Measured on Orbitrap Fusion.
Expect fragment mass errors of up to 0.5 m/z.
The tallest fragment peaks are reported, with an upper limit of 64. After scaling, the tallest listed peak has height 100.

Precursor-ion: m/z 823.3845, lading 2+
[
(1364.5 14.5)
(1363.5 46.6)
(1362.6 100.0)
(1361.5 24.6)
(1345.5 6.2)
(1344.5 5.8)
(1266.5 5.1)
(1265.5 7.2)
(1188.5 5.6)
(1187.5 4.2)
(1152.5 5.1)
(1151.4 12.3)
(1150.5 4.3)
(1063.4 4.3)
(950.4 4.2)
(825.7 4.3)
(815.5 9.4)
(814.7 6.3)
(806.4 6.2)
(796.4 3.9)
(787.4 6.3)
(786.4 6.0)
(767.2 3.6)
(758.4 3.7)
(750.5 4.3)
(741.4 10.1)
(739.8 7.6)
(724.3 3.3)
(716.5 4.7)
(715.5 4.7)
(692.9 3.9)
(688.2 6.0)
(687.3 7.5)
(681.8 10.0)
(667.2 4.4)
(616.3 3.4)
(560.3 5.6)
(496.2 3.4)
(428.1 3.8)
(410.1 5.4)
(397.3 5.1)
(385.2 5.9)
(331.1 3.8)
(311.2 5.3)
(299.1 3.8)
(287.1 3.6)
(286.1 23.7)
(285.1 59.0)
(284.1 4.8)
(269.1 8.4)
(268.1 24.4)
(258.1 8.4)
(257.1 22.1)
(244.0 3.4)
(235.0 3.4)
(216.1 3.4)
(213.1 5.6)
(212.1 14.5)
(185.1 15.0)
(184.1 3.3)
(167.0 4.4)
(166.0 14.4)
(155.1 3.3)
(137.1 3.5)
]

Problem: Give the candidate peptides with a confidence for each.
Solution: FHPNSNYVATGSADR(+10.01)
How sure: 99%

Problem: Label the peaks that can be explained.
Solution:
185.1: y1
257.1: a2
268.1: b2-NH3
285.1: b2
496.2: b4
616.3: y6
687.3: y7
786.4: y8
1063.4: y10
1150.5: y11
1188.5: b11
1344.5: y13-NH3
1361.5: y13